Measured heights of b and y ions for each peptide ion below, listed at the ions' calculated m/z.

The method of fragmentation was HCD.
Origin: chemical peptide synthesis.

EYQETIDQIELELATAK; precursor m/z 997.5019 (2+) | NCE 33
147.113	41	y1
218.150	32	y2
319.198	75	y3
390.235	54	y4
421.172	36	b3
503.319	56	y5
632.361	45	y6
745.445	44	y7
851.449	56	y15++
874.488	84	y8
987.572	84	y9
1115.631	38	y10
1230.658	100	y11
1343.742	33	y12
1444.789	35	y13

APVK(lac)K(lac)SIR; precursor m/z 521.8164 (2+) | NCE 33
169.097	21	b2
175.119	9	y1
268.166	4	b3
288.203	3	y2
375.235	14	y3
388.237	5	y5++
437.771	6	y6++
468.282	4	b4
486.298	100	y7++
575.351	34	y4
668.398	2	b5
755.430	1	b6
775.467	70	y5
868.514	1	b7
874.536	57	y6
971.588	10	y7

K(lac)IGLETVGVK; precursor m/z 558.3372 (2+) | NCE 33
147.113	99	y1
246.181	50	y2
314.207	100	b2
371.229	10	b3
484.313	13	b4
613.356	26	b5
714.403	16	b6
813.472	9	b7

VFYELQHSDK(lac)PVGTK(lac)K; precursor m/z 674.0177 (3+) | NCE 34
147.113	42	y1
247.144	50	b2
347.229	41	y2
351.213	14	y6++
448.277	10	y3
505.298	70	y4
604.366	22	y5
620.830	33	y10++
660.317	8	b10++
701.419	100	y6
741.402	9	y12++
780.393	34	b6
805.923	19	y13++
887.455	71	y14++
901.535	35	y7
960.989	25	y15++
1016.562	17	y8
1103.594	45	y9
1119.510	20	b9
1240.653	46	y10
1319.627	9	b10

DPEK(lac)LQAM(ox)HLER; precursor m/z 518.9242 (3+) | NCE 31
175.119	100	y1
213.087	36	b2
277.656	17	y4++
304.162	19	y2
328.169	6	b5++
342.130	32	b3
351.174	4	y5++
386.692	27	y6++
392.198	9	b6++
417.246	35	y3
450.721	24	y7++
507.263	65	y8++
542.246	21	b4
554.305	38	y4
607.322	28	y9++
655.330	8	b5
671.843	14	y10++
701.340	16	y5
720.369	1	y11++
772.377	12	y6
783.388	5	b6
900.436	14	y7
1013.520	7	y8

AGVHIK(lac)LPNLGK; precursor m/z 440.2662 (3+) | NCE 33
129.066	7	b2
147.113	36	y1
204.134	53	y2
228.134	21	b3
264.661	21	y5++
317.218	49	y3
339.700	8	b6++
365.193	43	b4
431.261	35	y4
478.277	53	b5
528.314	100	y5
546.332	12	y9++
624.377	9	y11++
641.398	16	y6
678.393	52	b6
791.477	15	b7
841.514	13	y7
954.598	14	y8